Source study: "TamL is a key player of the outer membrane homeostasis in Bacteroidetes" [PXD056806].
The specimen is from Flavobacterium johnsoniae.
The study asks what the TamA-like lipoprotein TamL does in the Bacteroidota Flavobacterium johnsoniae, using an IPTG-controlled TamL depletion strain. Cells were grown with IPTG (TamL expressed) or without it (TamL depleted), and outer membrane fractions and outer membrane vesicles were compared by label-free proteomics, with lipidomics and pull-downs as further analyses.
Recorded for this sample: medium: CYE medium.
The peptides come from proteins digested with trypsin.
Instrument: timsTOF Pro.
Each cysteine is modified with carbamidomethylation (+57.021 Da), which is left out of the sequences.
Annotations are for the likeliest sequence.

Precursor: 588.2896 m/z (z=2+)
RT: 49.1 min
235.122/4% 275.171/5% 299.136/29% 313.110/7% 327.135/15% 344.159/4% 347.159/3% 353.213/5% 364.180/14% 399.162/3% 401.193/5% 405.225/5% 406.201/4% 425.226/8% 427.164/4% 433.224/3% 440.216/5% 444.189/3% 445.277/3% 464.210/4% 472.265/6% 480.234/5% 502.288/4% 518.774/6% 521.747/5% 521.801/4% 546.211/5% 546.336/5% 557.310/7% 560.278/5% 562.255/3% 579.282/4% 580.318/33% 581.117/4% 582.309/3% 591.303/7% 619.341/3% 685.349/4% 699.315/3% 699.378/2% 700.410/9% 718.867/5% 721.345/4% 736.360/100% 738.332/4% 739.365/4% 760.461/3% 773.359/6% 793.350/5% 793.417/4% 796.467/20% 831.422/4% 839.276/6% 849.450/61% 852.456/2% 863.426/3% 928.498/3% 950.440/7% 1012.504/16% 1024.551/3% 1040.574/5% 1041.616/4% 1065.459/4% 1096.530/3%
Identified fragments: y3 275.171 | a2 299.136 | b2 327.135 | y8 2+ 425.226 | b3 440.216 | parent-H2O 2+ 579.282 | y7 736.360 | y8-H2O 831.422 | y8 849.450 | y9 1012.504
What it could be: {"YYIFGQEGAK": 0.90}
Modified residues: none
Precursor error: -1.0 ppm
Intensity explained: 46%
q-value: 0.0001
Measured neutral mass: 1174.565 Da